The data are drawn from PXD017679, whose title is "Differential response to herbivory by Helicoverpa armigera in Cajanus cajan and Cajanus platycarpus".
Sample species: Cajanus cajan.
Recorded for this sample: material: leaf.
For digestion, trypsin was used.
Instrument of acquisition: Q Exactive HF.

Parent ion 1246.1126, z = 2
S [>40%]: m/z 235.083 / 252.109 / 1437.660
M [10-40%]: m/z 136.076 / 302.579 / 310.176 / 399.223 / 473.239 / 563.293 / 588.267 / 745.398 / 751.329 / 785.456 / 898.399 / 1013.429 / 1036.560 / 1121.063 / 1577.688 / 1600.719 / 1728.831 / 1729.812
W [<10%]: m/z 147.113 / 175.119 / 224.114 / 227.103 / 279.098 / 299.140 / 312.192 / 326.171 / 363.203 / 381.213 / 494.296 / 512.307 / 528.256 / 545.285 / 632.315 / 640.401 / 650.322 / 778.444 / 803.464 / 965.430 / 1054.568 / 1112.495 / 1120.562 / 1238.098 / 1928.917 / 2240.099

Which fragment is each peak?
147.11: y1 | 310.18: y2 | 473.24: y3 | 588.27: y4 | 751.33: y5 | 898.40: y6 | 1013.43: y7 | 1112.50: y8 | 1437.66: y11 | 1600.72: y12 | 1928.92: y15 | 2240.10: y18 | 1120.56: y18^2 | 252.11: b2 | 563.29: b5 | 650.32: b6 | 1054.57: b9 | 235.08: b2-NH3 | 545.29: b5-H2O | 632.32: b6-H2O | 745.40: b7-H2O | 1036.56: b9-H2O | 224.11: a2 | 227.10: int PE | 279.10: int YD | 312.19: int PTL | 326.17: int PEV | 399.22: int PTLS | 512.31: int PTLSI | 640.40: int PTLSIK | 136.08: immonium Y

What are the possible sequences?
NHPTLSIKYPEVVDFYDYYK
How sure: secure

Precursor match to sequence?
Expected m/z 1246.1126; deviation 0.0 ppm.

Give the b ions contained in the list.
b2, b5, b6 and b9.

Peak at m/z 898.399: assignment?
It is y6 at m/z 898.399: the last 6 residues (FYDYYK), charge 1+.

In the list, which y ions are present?
y1, y2, y3, y4, y5, y6, y7, y8, y11, y12, y15 and y18.